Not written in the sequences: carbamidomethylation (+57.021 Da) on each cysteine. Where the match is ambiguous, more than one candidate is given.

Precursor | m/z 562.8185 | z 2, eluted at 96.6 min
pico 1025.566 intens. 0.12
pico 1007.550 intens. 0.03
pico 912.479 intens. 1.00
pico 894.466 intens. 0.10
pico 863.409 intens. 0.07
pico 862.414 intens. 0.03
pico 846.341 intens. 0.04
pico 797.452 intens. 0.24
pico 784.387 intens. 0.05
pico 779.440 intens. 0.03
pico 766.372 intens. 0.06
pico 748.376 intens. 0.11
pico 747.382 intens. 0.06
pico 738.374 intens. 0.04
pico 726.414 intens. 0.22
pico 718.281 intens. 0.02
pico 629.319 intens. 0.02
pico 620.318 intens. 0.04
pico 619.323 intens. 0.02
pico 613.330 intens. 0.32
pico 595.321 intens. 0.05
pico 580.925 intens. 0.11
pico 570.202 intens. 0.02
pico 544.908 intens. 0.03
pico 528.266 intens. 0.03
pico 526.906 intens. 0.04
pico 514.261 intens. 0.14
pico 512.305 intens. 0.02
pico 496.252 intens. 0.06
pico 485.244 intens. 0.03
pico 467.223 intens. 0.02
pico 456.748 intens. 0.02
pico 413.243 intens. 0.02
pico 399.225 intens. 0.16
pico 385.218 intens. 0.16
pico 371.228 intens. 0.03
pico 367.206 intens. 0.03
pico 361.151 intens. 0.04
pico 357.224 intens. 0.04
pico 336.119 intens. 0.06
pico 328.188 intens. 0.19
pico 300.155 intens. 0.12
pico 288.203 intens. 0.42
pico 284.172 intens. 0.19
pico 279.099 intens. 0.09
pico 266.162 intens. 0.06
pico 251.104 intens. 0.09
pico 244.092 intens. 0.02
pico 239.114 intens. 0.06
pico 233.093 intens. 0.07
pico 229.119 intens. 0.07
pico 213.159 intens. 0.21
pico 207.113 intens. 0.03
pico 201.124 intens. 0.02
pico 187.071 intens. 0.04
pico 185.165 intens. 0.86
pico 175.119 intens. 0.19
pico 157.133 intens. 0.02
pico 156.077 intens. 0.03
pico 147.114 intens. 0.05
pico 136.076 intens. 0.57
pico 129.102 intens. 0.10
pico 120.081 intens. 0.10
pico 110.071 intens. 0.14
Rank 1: VIDAIVETHK
P(correct): 0.99
Modified residues: none
Calculated mass: 1123.6237 Da
Backbone bonds with an ion: 9 of 9
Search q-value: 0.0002
Species: Saccharomyces cerevisiae
Observed mass: 1123.622 Da
Termini: one end was not made by the enzyme
Residues the ladder does not order: none
Identified fragments: y8 (912.479), a2 (185.165), y5 (613.330), y7 (797.452), y6 (726.414), b2 (213.159), b3 (328.188), y2 (284.172), y3 (385.218), b4 (399.225), y4 (514.261), Imm-H (110.071), int(IDA) (300.155), y9 (1025.566), y8-H2O (894.466), y1-H2O (129.102), int(ID) (229.119), y2-H2O (266.162), int(TH) (239.114), y4-H2O (496.252), y5-H2O (595.321), y1 (147.114), int(DA) (187.071), y7-H2O (779.440), y3-H2O (367.206), y9-H2O (1007.550), a4 (371.228), int(VETH) (467.223), int(ID-CO) (201.124), b5 (512.305), y8²⁺ (456.748)

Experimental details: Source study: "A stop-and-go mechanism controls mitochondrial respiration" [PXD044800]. Origin (species): Saccharomyces cerevisiae. Sample details: material: mitochondria. Digestion enzyme: trypsin. Instrument of acquisition: Orbitrap Exploris 480.